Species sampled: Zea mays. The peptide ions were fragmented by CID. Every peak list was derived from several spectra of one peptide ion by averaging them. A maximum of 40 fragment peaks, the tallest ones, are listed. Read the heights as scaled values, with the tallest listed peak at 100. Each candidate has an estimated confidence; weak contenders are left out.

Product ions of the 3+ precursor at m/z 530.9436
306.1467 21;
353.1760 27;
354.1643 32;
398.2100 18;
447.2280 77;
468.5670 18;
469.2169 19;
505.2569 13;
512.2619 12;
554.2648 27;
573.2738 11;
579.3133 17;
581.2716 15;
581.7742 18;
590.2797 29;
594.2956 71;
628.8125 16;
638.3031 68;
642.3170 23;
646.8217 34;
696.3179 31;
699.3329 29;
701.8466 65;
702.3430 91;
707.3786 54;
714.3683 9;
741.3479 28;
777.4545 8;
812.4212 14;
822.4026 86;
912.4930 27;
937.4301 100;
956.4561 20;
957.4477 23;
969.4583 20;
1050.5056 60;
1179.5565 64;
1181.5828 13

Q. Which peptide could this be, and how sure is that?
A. AVQIELDDLFHYK
Probability correct: 0.99

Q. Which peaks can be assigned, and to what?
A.
  398.2100 internal LFH
  447.2280 y(3)
  469.2169 y(7)++
  581.2716 y(9)-H2O++
  581.7742 y(9)-H2O++ 13C
  590.2797 y(9)++
  594.2956 y(4)
  638.3031 y(10)-NH3++
  646.8217 y(10)++
  701.8466 y(11)-H2O++
  702.3430 y(11)-NH3++
  707.3786 y(5)
  822.4026 y(6)
  937.4301 y(7)
  1050.5056 y(8)
  1179.5565 y(9)